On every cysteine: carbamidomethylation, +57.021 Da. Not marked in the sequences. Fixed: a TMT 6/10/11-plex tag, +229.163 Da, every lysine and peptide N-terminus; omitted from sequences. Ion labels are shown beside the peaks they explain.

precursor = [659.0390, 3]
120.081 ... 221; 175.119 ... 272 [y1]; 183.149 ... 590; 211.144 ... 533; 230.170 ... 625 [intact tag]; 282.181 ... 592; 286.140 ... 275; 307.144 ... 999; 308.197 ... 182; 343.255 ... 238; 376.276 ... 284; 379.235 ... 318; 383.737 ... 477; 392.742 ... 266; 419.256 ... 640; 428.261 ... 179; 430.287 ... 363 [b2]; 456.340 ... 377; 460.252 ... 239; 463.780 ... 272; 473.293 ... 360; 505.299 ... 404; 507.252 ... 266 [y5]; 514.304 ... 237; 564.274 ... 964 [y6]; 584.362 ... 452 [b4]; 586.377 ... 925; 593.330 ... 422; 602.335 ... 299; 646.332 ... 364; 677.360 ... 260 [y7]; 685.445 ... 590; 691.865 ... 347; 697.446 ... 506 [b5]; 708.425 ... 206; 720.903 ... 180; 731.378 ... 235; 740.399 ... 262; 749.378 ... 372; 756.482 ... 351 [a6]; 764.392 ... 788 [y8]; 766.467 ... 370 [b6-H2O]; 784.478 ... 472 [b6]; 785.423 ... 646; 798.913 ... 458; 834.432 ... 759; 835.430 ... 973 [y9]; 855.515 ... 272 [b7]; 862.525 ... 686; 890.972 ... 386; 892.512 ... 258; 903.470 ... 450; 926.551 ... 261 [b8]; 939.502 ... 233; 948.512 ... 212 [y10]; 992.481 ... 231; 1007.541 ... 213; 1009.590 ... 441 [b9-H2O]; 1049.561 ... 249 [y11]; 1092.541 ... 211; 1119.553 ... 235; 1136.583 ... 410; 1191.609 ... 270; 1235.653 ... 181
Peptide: SLPGLSAATLASLGGTSSR (very strong, 99%)
PTMs: only the fixed ones | Monoisotopic mass: 1974.0949 Da | Matched intensity: 32% | Bond coverage: 13 of 18 | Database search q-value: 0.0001 | From protein: LRR binding FLII interacting protein 1 (LRRFIP1, A0ABI7WZS2) | Species: Felis catus

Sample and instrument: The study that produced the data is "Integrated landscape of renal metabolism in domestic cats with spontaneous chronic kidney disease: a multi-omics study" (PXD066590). Sample species: Felis catus. Sample conditions: material: kidney medulla. Proteins were proteolysed with trypsin. What were the spectra measured on? Orbitrap Fusion Lumos.